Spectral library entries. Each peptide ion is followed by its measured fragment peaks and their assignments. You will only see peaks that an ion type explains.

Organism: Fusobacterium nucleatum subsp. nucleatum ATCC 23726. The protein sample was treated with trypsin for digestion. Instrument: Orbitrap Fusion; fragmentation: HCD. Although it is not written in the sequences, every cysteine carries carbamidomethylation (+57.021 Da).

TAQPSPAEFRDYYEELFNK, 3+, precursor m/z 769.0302
[
(173.092,862) "b2+"
(244.130,416) "y2-NH3+"
(261.157,999) "y2+"
(301.152,278) "b3+"
(408.225,742) "y3+"
(521.310,296) "y4+"
(650.353,236) "y5+"
(762.365,165) "y11++"
(910.932,475) "y14++"
(954.447,191) "y15++"
(954.948,256) "y15++ iso1"
(994.462,191) "y16-NH3++"
(1002.974,747) "y16++"
]
Match probability: 99%

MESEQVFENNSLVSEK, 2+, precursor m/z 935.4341
[
(233.096,484) "a2+"
(258.145,129) "y2-H2O+"
(261.091,753) "b2+"
(276.156,134) "y2+"
(327.130,174) "internal SEQ-H2O"
(330.112,180) "b3-H2O+"
(345.141,600) "internal SEQ"
(348.123,330) "b3+"
(363.188,952) "y3+"
(444.209,119) "internal SEQV"
(459.155,166) "b4-H2O+"
(462.257,467) "y4+"
(477.166,136) "b4+"
(575.341,223) "y5+"
(605.225,174) "b5+"
(662.372,235) "y6+"
(776.414,139) "y7+"
(890.459,359) "y8+"
(1019.502,364) "y9+"
(1166.570,999) "y10+"
(1265.636,368) "y11+"
]
Match probability: 99%